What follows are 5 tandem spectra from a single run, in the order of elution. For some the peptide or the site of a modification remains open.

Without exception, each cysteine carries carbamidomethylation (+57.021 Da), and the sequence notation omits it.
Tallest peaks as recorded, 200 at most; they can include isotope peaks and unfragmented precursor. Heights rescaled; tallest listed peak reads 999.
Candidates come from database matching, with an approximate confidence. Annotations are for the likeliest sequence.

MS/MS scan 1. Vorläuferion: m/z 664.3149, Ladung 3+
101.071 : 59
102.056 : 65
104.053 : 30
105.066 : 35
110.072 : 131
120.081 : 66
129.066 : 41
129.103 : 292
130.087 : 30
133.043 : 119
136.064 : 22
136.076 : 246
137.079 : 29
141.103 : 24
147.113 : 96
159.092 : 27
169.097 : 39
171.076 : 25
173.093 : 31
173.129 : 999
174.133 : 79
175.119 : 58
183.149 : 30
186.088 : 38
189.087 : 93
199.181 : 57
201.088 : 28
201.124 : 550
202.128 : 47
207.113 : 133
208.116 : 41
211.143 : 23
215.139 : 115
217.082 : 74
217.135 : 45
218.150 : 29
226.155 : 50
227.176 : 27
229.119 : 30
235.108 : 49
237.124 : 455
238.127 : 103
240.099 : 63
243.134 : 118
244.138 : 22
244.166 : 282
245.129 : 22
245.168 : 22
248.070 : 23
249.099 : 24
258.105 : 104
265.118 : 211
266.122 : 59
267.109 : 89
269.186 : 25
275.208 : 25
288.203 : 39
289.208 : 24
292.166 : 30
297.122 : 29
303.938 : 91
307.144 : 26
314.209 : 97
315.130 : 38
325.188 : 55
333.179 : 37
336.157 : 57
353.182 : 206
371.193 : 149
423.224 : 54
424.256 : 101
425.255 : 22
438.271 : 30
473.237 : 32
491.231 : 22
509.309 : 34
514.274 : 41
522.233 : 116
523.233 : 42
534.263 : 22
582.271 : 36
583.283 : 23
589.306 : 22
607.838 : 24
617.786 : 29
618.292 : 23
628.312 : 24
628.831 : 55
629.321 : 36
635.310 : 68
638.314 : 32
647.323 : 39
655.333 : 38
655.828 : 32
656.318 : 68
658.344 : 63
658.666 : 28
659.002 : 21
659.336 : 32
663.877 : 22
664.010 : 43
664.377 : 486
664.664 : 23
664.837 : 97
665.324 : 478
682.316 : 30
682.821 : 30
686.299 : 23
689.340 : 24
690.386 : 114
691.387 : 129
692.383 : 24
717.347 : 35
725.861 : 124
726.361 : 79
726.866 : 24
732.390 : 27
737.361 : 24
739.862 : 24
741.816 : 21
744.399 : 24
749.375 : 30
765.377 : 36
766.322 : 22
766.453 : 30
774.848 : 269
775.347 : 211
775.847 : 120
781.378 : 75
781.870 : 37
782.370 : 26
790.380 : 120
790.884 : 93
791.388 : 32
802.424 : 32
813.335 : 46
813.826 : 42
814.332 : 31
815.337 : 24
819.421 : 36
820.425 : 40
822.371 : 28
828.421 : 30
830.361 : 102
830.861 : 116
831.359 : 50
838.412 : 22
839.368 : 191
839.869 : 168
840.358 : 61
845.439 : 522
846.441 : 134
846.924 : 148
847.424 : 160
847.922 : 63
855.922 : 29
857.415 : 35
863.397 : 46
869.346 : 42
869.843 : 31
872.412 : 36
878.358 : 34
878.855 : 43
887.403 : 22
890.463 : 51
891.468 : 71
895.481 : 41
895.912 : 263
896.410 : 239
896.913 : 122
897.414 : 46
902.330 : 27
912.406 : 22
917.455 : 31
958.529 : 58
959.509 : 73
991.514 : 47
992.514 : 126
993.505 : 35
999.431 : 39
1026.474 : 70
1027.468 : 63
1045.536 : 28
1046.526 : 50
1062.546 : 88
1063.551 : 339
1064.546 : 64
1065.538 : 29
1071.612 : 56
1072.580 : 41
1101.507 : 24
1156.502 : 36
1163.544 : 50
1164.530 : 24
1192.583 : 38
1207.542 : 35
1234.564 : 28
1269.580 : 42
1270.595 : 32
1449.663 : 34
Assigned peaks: 173.129: a2; 201.124: b2; 129.103: y1-H2O; 244.166: y2; 774.848: y13++; 895.912: y15++; 136.076: Y immonium; 896.410: y15++ isotope; 775.347: y13++ isotope; 839.368: y14++; 839.869: y14++ isotope; 847.424: y15-H3PO4++ isotope; 846.924: y15-H3PO4++; 110.072: H immonium; 725.861: y13-H3PO4++; 896.913: y15++ 2nd isotope; 790.380: y14-H3PO4++; 775.847: y13++ 2nd isotope; 243.134: LE internal; 830.861: y14-NH3++; 522.233: y4; 215.139: LE-CO internal; 830.361: y14-H2O++; 424.256: y4-H3PO4; 314.209: b3; 147.113: y1; 790.884: y14-H3PO4++ isotope; 726.361: y13-H3PO4++ isotope; 174.133: a2 isotope; 1026.474: y8; 102.056: E immonium; 1027.468: y8 isotope; 847.922: y15-H3PO4++ 2nd isotope; 101.071: Q immonium; 199.181: LL-CO internal; 325.188: NLP internal; 831.359: y14-NH3++ isotope; 226.155: y2-H2O; 202.128: b2 isotope; 897.414: y15++ 3rd isotope; 863.397: y7; 523.233: y4 isotope; 186.088: GQ internal; 315.130: EGQ internal; 582.271: y9++; 791.388: y14-H3PO4++ 2nd isotope; 173.093: EA-CO internal; 183.149: LP-CO internal; 130.087: y1-NH3; 137.079: Y immonium isotope; 617.786: y10++; 297.122: EGQ-H2O internal; 1234.564: y10; 201.088: EA internal; 227.176: LL internal; 726.866: y13-H3PO4++ 2nd isotope; 618.292: y10++ isotope; 211.143: LP internal; 245.168: y2 isotope; 244.138: LE internal isotope; 887.403: y15-NH3++; 425.255: y4-H3PO4 isotope
Matches:
1) SLLEGQEAHYNNLPT(ph)PK, probability 0.95
Calculated monoisotopic mass: 1989.9197 Da
Mass error: +1.6 ppm
Order taken from the database: S1-L2, G5-E7, N11-L13, P14-T15

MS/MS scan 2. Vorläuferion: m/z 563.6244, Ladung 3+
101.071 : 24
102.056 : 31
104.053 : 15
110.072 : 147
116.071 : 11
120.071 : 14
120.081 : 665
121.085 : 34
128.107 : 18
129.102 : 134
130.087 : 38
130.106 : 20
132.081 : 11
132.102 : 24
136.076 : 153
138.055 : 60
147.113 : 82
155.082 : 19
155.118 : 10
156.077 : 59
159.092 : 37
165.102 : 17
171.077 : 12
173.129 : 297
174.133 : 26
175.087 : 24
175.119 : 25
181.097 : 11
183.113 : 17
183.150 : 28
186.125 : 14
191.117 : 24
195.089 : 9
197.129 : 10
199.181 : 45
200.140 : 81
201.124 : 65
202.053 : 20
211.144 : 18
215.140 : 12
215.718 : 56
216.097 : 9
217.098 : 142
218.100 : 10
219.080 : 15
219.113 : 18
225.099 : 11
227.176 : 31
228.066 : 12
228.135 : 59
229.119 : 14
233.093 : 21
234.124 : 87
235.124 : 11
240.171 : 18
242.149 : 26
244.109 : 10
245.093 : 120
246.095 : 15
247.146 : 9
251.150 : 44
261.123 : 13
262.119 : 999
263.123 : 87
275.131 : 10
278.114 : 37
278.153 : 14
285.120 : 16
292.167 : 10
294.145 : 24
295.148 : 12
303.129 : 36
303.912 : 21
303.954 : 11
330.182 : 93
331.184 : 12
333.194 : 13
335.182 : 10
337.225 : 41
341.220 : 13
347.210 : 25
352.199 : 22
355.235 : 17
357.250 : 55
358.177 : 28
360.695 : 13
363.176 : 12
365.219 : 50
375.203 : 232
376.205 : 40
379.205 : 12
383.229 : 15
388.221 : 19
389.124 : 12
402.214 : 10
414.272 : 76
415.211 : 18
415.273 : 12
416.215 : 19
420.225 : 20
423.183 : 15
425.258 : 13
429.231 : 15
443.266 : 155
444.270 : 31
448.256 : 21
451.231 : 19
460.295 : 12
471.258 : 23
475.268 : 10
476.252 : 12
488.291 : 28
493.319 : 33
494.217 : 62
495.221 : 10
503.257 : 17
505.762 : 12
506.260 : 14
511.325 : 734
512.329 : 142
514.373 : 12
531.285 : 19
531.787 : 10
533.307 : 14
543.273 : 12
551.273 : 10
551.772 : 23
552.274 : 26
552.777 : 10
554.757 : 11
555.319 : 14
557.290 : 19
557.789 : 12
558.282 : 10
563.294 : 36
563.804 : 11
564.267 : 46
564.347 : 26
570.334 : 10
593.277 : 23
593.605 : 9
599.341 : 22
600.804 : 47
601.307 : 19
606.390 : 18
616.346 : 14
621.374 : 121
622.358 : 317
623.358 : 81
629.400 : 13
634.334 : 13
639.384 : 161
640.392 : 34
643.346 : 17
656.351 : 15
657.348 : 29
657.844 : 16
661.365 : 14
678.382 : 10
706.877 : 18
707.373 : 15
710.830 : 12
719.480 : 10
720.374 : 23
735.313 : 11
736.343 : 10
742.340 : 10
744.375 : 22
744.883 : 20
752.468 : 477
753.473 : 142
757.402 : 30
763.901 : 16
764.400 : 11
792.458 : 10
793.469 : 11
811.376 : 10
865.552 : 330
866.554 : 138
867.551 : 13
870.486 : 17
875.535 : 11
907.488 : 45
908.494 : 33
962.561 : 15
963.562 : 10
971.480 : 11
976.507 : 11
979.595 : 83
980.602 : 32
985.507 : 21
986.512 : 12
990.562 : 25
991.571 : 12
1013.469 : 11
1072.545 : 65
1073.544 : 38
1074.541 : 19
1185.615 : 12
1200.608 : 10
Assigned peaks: 173.129: a2; 110.072: H immonium; 129.102: y1-H2O; 147.113: y1; 1072.545: y9; 201.124: b2; 1073.544: y9 isotope; 130.087: y1-NH3; 757.402: y6; 174.133: a2 isotope; 101.071: Q immonium; 985.507: y8; 130.106: y1-H2O isotope; 1074.541: y9 2nd isotope; 415.211: y3; 183.113: b2-H2O; 870.486: y7; 656.351: y5; 104.053: M immonium; 278.153: y2; 261.123: y2-NH3; 1185.615: y10; 379.205: y6++; 543.273: y4; 986.512: y8 isotope
Matches:
1) SISTN(deam)ISDLTLQHMK, probability 0.55
2) SISTNISDLTLQHMK as its M+1 isotope, probability 0.25
The extra dalton could be deamidation or an isotope peak.

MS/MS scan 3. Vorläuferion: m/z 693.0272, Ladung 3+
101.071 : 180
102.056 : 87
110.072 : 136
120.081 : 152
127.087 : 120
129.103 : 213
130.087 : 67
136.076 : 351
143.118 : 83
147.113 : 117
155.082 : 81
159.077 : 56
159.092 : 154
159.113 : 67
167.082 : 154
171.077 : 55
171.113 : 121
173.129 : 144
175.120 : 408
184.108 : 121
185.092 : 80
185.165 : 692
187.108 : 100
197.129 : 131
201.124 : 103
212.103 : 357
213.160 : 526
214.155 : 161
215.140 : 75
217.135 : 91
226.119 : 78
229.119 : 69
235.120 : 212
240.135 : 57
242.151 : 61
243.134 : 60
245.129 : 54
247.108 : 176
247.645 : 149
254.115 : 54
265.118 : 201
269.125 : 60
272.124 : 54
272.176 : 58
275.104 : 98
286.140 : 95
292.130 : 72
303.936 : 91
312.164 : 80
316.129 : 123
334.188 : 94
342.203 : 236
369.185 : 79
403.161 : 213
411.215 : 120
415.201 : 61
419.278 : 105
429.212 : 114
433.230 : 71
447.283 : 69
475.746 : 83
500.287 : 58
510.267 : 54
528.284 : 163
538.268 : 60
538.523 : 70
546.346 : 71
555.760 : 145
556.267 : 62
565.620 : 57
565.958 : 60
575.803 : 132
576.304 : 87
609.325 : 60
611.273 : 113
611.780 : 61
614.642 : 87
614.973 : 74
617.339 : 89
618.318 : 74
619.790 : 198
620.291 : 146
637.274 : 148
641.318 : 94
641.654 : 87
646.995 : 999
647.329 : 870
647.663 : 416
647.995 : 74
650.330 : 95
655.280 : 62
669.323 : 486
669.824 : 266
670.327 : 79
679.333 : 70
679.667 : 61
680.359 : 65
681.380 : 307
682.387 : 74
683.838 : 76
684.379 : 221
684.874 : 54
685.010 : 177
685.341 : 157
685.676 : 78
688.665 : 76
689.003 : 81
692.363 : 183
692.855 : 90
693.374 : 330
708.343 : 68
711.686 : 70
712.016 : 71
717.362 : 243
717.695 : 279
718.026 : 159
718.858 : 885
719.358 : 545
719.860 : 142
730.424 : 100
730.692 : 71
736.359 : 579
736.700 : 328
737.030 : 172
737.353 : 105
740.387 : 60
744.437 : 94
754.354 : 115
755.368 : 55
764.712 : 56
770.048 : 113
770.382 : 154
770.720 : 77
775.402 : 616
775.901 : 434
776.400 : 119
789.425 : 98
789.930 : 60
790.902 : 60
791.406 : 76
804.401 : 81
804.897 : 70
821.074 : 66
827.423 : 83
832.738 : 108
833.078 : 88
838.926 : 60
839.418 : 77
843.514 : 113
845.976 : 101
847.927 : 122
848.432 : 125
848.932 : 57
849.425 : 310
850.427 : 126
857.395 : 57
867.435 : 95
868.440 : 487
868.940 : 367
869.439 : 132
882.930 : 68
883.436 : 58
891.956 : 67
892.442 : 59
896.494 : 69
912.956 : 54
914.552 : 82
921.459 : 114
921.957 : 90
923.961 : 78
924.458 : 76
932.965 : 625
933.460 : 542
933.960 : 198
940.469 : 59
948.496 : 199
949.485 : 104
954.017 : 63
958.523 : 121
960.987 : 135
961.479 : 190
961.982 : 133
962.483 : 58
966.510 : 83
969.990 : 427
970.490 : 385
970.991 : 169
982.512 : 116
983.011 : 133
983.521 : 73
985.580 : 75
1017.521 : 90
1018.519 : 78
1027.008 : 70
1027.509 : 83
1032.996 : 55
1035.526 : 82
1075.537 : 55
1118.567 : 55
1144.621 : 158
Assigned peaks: 718.858: y13++; 185.165: a2; 932.965: y16++; 775.402: y14++; 719.358: y13++ isotope; 933.460: y16++ isotope; 213.160: b2; 868.440: y15++; 669.323: y12++; 775.901: y14++ isotope; 175.120: y1; 868.940: y15++ isotope; 681.380: y6; 669.824: y12++ isotope; 342.203: b3; 619.790: y11++; 933.960: y16++ 2nd isotope; 101.071: Q immonium; 528.284: b4; 159.092: W immonium; 620.291: y11++ isotope; 555.760: y10++; 719.860: y13++ 2nd isotope; 869.439: y15++ 2nd isotope; 776.400: y14++ 2nd isotope; 429.212: EWI internal; 611.273: y11-NH3++; 102.056: E immonium; 475.746: y9++; 369.185: y3; 670.327: y12++ 2nd isotope; 923.961: y16-H2O++; 924.458: y16-H2O++ isotope; 682.387: y6 isotope; 611.780: y11-NH3++ isotope; 415.201: VEW internal; 500.287: a4; 510.267: b4-H2O; 272.124: DVG internal
Matches:
1) LVEWIVVQCGPDVGRPD(-h2o)R, probability 0.85
Calculated monoisotopic mass: 2076.0575 Da
Mass error: +1.1 ppm
Order taken from the database: L1-V2, G10-D12, V13-R15, P16-D17

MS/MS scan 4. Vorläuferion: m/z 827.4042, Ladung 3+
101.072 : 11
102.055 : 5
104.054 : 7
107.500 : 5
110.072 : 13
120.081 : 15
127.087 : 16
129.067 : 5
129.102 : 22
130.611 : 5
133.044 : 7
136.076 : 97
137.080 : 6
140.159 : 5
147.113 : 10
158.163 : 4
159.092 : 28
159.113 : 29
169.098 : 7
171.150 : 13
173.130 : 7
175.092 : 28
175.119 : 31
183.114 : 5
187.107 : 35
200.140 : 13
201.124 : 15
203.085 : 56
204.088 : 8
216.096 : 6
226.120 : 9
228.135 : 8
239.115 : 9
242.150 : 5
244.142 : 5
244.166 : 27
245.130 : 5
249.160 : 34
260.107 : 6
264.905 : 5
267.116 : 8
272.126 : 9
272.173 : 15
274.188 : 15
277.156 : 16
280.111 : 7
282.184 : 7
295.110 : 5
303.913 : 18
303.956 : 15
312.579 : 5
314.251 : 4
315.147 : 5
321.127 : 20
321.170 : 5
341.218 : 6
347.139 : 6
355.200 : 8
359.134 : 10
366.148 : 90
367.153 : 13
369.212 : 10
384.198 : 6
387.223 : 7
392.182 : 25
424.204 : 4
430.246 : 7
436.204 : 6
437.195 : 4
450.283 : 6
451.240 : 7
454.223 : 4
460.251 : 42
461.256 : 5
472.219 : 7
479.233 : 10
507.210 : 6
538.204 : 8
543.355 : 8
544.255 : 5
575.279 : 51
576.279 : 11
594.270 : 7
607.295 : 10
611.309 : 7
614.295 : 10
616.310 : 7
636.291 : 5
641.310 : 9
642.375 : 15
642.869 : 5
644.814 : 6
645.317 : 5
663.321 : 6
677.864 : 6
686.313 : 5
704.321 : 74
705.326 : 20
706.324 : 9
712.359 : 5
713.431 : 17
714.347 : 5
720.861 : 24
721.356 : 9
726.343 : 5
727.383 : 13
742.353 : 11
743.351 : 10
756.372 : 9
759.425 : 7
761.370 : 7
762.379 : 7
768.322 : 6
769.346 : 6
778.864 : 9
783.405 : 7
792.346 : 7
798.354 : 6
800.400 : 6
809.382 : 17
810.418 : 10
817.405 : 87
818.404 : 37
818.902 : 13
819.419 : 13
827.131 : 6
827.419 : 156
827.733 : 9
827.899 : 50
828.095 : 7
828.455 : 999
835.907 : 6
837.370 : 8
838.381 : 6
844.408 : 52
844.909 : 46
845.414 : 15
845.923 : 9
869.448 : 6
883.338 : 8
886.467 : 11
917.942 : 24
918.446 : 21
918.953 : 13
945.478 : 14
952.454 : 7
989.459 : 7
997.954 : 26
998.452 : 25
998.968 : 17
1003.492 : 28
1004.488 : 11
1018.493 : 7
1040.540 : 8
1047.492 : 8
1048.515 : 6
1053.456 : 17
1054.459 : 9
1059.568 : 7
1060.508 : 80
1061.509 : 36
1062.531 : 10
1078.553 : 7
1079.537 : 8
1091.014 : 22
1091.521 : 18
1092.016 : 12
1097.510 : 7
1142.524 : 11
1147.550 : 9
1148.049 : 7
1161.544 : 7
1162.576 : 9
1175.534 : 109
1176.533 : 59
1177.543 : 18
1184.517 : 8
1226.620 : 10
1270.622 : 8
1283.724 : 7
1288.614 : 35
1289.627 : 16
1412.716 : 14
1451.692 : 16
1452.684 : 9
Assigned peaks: 1060.508: y9; 844.408: y15++; 844.909: y15++ isotope; 1061.509: y9 isotope; 187.107: b2; 159.113: a2; 997.954: y17++; 998.452: y17++ isotope; 917.942: y16++; 129.102: y1-H2O; 1091.014: y19++; 918.446: y16++ isotope; 1091.521: y19++ isotope; 120.081: F immonium; 845.414: y15++ 2nd isotope; 945.478: y8; 918.953: y16++ 2nd isotope; 1092.016: y19++ 2nd isotope; 101.072: Q immonium; 369.212: b4-H2O; 147.113: y1; 1147.550: y20++; 845.923: y15++ 3rd isotope; 1047.492: y18++; 1161.544: y10; 133.044: C(cam) immonium; 387.223: b4; 282.184: b3-H2O; 169.098: b2-H2O; 1148.049: y20++ isotope; 989.459: y17-NH3++; 835.907: y15-NH3++; 102.055: E immonium
Matches:
1) SVLSVCFPGCVLTN(deam)GEAEQQRK, probability 0.99
Calculated monoisotopic mass: 2479.1835 Da
Mass error: +2.9 ppm
Order taken from the database: S1-V2, P8-L12, G15-R21

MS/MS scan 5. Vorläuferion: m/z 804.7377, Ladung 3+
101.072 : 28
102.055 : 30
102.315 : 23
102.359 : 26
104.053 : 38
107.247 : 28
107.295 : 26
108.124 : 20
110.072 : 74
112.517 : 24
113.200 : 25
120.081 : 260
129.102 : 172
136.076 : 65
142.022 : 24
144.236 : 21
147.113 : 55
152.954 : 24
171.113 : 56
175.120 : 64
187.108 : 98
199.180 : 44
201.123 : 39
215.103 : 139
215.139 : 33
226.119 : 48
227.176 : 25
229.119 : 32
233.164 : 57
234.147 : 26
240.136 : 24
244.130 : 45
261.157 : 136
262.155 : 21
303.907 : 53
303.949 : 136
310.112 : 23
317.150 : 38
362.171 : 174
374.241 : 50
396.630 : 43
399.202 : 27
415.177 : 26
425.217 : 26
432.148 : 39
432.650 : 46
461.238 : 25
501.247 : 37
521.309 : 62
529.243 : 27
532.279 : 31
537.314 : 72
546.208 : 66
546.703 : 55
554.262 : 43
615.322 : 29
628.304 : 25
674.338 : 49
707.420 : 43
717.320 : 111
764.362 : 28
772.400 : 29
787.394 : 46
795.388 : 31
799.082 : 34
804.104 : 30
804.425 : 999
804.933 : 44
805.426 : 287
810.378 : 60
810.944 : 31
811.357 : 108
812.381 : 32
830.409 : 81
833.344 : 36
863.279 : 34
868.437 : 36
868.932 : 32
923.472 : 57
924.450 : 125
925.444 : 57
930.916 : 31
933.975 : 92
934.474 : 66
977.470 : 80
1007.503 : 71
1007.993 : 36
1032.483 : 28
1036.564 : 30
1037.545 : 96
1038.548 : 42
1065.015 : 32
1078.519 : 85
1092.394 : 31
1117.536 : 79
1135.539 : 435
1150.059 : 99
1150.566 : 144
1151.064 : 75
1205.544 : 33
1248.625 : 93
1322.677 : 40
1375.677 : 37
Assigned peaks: no ion series assigned
Matches: no reliable match

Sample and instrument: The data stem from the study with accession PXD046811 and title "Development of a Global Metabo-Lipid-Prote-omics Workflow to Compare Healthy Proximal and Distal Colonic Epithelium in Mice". Taxon: Mus musculus. Recorded for this sample: genotype: wild type; health: healthy. Digestion was done with trypsin. Acquisition: HCD on Q Exactive HF-X.